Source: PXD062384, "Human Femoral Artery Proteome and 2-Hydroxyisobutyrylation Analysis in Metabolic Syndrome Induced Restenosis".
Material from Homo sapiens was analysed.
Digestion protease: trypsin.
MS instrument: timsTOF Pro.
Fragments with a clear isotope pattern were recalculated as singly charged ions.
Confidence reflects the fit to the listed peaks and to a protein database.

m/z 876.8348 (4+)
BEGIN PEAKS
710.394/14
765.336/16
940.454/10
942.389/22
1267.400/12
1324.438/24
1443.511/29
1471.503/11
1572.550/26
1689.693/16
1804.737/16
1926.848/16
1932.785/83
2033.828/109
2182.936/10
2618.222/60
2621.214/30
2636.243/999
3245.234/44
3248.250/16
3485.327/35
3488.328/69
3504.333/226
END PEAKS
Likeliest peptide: C[Carbamidomethyl]VDGRC[Carbamidomethyl]EC[Carbamidomethyl]DDGFTGADC[Carbamidomethyl]GELKC[Carbamidomethyl]PN[Deamidated]GC[Carbamidomethyl]SGHGR, 75%
Peaks accounted for: 942.39 (y9), 765.34 (y14 2+), 1689.69 (y15), 1804.74 (y16), 1932.79 (y18), 2033.83 (y19), 3245.23 (y29), 1267.40 (b10), 1324.44 (b11), 1471.50 (b12), 1572.55 (b13), 1443.51 (a12), 3504.33 (p)